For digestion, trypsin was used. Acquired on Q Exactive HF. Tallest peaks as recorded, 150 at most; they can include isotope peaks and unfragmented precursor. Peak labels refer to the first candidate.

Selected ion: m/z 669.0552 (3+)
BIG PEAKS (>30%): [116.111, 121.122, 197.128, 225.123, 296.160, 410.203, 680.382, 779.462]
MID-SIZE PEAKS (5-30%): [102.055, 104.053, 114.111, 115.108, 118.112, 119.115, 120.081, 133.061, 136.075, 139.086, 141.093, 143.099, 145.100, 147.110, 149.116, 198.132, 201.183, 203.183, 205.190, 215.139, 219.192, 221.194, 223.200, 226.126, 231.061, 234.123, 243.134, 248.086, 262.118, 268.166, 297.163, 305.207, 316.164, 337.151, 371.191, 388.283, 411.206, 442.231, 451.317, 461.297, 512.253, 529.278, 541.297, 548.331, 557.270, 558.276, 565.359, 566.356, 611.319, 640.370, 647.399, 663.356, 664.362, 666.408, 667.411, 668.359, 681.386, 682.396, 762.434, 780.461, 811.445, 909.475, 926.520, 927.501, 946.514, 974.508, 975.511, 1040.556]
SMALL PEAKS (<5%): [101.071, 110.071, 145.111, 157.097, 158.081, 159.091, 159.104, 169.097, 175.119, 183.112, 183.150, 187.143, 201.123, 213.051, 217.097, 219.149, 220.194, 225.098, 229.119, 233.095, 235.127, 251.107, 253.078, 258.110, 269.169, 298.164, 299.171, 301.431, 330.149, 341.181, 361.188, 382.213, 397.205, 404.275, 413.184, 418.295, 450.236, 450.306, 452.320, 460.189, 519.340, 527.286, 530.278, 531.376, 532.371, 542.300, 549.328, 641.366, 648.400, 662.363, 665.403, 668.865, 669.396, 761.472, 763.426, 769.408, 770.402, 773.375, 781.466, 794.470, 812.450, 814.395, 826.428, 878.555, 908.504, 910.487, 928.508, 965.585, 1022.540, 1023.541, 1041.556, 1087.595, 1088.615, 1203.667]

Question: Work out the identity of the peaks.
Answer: [(451.32, "y1+ +K(itraq8)"), (565.36, "y2+ +N"), (666.41, "y3+ +T"), (878.56, "y5+ +VL"), (965.59, "y6+ +S"), (243.13, "b2+ +IE"), (371.19, "b3+ +Q"), (442.23, "b4+ +A"), (541.30, "b5+ +V"), (640.37, "b6+ +V"), (769.41, "b7+ +E"), (826.43, "b8+ +G"), (1040.56, "b10+ +TI"), (548.33, "y2-NH3+"), (648.40, "y3-H2O+"), (761.47, "y4-H2O+"), (225.12, "b2-H2O+"), (909.48, "b9-H2O+"), (1022.54, "b10-H2O+"), (1023.54, "b10-NH3+"), (215.14, "a2+"), (299.17, "QAV internal"), (101.07, "immonium Q"), (102.06, "immonium E"), (114.11, "reporter ion"), (115.11, "reporter ion"), (116.11, "reporter ion"), (118.11, "reporter ion"), (119.12, "reporter ion"), (121.12, "reporter ion"), (226.13, "b2-H2O+ isotope"), (452.32, "y1+ isotope"), (542.30, "b5+ isotope"), (667.41, "y3+ isotope"), (1041.56, "b10+ isotope")]

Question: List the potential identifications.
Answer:
- IEQAVVEGTISVLTNK(itraq8) (prob. 0.99)